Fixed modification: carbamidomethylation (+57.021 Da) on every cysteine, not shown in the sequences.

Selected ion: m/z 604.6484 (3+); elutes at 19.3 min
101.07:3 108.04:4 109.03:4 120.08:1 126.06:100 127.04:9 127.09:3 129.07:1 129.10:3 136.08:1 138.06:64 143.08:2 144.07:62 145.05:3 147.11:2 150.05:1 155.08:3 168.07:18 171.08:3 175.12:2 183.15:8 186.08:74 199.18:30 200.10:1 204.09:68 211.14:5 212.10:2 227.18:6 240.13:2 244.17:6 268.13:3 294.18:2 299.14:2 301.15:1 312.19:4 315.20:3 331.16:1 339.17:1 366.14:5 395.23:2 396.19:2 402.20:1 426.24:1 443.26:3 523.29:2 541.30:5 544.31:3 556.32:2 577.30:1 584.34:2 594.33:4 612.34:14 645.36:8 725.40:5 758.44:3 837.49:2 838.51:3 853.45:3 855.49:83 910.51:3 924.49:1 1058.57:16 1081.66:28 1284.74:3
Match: LIPLTTQAPK, carrying O-linked sugar of composition HexNAc2Hex2 (+730.264 Da) at an undetermined site [very likely]
Peak assignments: 147.11 y1; 244.17 y2; 315.20 y3; 443.26 y4; 544.31 y5; 645.36 y6; 758.44 y7; 855.49 y8; 227.18 b2; 838.51 b8; 129.10 y1-H2O; 426.24 y4-NH3; 837.49 y8-H2O; 199.18 a2; 138.06 HexNAc fragment oxonium; 144.07 HexNAc fragment oxonium; 168.07 HexNAc-2H2O oxonium; 186.08 HexNAc-H2O oxonium; 204.09 HexNAc oxonium; 366.14 HexHexNAc oxonium; 1081.66 Y0; 1284.74 Y1; 183.15 internal-IP-CO; 200.10 internal-QA; 211.14 internal-IP; 294.18 internal-PLT-H2O; 301.15 internal-TQA; 312.19 internal-PLT; 331.16 internal-TTQ; 402.20 internal-TTQA; 541.30 internal-PLTTQ; 612.34 internal-PLTTQA; 101.07 immonium Q

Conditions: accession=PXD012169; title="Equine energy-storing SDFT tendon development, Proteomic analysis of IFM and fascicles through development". Sample from Equus caballus. The sample: material: superficial digital flexor tendon fascicles; time: foetus (6-9 months gestation). The peptides come from proteins digested with trypsin. For these measurements the instrument was Q Exactive.